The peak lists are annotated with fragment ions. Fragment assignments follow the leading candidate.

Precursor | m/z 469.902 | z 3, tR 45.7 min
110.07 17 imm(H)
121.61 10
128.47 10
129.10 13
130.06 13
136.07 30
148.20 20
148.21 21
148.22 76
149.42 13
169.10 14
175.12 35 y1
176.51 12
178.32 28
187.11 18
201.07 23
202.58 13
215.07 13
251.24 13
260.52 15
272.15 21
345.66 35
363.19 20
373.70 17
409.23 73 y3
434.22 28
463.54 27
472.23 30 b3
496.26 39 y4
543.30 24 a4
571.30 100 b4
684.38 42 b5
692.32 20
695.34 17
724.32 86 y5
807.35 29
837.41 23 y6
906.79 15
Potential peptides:
1) REWVLC[+125.0477]SPHR (0.99)
Modifications: N-ethylmaleimide on C6
Molecular formula: C62H94N20O16S
Monoisotopic mass: 1406.6877 Da
Share of listed intensity explained: 45%
Cleavages seen: 6 of 9
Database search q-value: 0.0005
Neutral mass: 1406.684 Da
Residues whose order the peaks leave open: R1-W3, P8-H9

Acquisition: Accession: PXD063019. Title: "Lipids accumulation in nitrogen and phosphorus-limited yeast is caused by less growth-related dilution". The study's record names Yarrowia lipolytica and Rhodotorula toruloides. The sample: strain: IFO0880; material: cells; method: label-free data-dependent acquisition, Orbitrap Fusion Lumos. Proteolysis: trypsin. Fragmentation = HCD.